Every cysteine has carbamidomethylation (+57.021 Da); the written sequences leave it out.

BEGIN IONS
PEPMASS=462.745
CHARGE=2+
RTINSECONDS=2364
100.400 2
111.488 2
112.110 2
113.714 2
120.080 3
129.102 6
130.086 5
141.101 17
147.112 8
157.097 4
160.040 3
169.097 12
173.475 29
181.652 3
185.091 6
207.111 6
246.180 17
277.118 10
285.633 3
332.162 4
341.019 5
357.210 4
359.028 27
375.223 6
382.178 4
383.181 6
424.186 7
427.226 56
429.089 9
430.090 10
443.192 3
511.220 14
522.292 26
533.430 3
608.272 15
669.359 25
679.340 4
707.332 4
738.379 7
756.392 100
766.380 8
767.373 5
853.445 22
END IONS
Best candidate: APSFFEVK
P(correct): 99%
PTMs: none | Explained intensity: 73% | Bonds covered: 7 of 7 | Neutral mass: 923.475 Da | Order not shown by the fragments: none
Peak labels:
120.080 immonium F
129.102 y1-H2O
130.086 y1-NH3
141.101 a2
147.112 y1
157.097 int PS-CO
169.097 b2
185.091 int PS
246.180 y2
277.118 int FE
332.162 int PSF
357.210 y3-H2O
375.223 y3
382.178 int SFF
424.186 int FFE
427.226 y7^2
511.220 int SFFE
522.292 y4
608.272 int PSFFE
669.359 y5
738.379 y6-H2O
756.392 y6
853.445 y7

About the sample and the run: In terms of species, the sample is from Schizosaccharomyces japonicus. Sample conditions: material: vegetative cells; genotype: Pab2-TurboID fusion; treatment: bait: Pab2-TurboID proximity labeling; extract: streptavidin enrichment of biotinylated proteins. Proteolytic enzyme: trypsin. Mass spectrometer Orbitrap Fusion, fragmentation HCD.